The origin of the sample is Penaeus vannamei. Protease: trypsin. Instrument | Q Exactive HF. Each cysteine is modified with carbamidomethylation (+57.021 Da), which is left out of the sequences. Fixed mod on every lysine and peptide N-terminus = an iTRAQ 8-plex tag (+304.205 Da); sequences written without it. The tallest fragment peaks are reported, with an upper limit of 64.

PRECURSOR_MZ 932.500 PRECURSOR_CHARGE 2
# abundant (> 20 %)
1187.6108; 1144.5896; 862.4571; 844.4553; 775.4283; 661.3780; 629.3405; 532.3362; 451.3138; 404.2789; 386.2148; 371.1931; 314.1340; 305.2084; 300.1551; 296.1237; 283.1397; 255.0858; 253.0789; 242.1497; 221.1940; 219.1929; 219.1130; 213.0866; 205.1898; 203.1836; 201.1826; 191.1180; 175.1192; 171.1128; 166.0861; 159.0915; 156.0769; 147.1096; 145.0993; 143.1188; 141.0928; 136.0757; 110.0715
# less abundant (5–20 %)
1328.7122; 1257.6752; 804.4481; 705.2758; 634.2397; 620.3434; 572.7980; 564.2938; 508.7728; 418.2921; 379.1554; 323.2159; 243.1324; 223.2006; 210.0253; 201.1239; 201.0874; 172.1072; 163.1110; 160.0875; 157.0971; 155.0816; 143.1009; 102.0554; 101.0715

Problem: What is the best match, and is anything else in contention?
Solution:
1. VQENSPGQLAGLEAF [90%]

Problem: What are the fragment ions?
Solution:
- 166.09: y1 +F
- 404.28: b1 +V
- 532.34: b2 +Q
- 661.38: b3 +E
- 775.43: b4 +N
- 862.46: b5 +S
- 1144.59: b8 +PGQ
- 1257.68: b9 +L
- 1328.71: b10 +A
- 219.11: y2-H2O
- 242.15: int LAG
- 283.14: int PGQ
- 300.16: int GLE
- 371.19: int AGLE
- 101.07: imm. Q
- 102.06: imm. E

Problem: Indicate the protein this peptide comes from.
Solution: Putative Golgi reassembly-stacking protein 2 (C7M84_010528, A0A423T434), residues 22 to 36; the same sequence is also encoded elsewhere (other genes: 2).

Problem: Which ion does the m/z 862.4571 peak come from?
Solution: m/z 862.4571 is due to b5, that is, the first 5 residues (VQENS), charge 1+.

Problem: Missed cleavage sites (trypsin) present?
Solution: Missed sites: 0.